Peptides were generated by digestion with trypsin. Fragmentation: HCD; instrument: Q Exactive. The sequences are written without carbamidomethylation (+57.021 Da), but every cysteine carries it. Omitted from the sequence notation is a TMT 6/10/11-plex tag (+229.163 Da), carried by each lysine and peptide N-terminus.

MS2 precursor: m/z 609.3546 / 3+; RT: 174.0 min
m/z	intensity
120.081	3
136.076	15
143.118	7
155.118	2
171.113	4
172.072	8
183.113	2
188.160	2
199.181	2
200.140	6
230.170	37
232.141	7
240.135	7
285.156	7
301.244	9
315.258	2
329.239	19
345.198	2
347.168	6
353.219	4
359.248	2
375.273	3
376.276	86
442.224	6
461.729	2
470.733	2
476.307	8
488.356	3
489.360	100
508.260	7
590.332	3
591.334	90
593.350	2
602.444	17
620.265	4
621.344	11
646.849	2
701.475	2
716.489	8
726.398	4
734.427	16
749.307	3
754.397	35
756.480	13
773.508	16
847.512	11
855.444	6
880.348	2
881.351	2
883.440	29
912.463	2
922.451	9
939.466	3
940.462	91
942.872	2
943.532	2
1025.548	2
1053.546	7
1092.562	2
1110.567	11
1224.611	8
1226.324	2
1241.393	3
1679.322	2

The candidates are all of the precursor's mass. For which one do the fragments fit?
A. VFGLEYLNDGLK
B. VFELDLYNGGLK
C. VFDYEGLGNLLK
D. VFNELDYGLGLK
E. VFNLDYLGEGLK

Result: C, VFDYEGLGNLLK.

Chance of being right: 0.99
Peak assignments: immonium F 120.081; immonium Y 136.076; internal GL-CO 143.118; internal GL 171.113; internal GN 172.072; intact tag 230.170; internal LGN 285.156; a1 301.244; b1 329.239; y1-NH3 359.248; y1 376.276; b2 476.307; y2 489.360; b3 591.334; y3 602.444; y4 716.489; a4 726.398; b4 754.397; y5-NH3 756.480; y5 773.508; a5 855.444; b5 883.440; a6 912.463; b6-H2O 922.451; b6 940.462; a7 1025.548; b7 1053.546; b8-H2O 1092.562; b8 1110.567; b9 1224.611